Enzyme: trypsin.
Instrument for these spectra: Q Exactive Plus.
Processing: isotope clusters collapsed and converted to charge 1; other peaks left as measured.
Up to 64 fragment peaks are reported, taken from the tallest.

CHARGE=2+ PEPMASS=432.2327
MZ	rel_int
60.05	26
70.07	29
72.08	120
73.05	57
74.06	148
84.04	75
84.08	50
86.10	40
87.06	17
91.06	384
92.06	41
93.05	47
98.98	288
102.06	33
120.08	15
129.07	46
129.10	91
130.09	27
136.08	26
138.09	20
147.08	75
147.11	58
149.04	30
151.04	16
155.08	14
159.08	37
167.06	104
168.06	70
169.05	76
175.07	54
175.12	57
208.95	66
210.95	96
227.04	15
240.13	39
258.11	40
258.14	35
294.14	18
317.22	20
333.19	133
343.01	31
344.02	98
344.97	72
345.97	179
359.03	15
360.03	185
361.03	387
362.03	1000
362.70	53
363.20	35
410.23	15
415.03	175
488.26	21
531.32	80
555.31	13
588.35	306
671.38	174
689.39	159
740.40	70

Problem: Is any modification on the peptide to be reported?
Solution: No modifications to list.

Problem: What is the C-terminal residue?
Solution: It is arginine (R).

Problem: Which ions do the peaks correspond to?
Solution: y(1) at 175.12; y(3) at 333.19; y(5) at 531.32; y(6) at 588.35; y(7) at 689.39; b(2) at 175.07; y(7)-18 at 671.38; b(3)-18 at 258.11; a(1) at 60.05; a(2) at 147.08; TGV-18 internal at 240.13; TGV internal at 258.14; Imm-V at 72.08; Imm-T at 74.06

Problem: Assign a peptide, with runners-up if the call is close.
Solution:
  SSTGVVSAR [very high]

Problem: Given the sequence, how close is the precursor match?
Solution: Referenced to the computed m/z of 432.2327, the error is 0.0 ppm.

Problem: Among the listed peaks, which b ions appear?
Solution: b2.

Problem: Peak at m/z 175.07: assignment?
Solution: m/z 175.07, ion b(2), the first 2 residues (SS), charge 1+.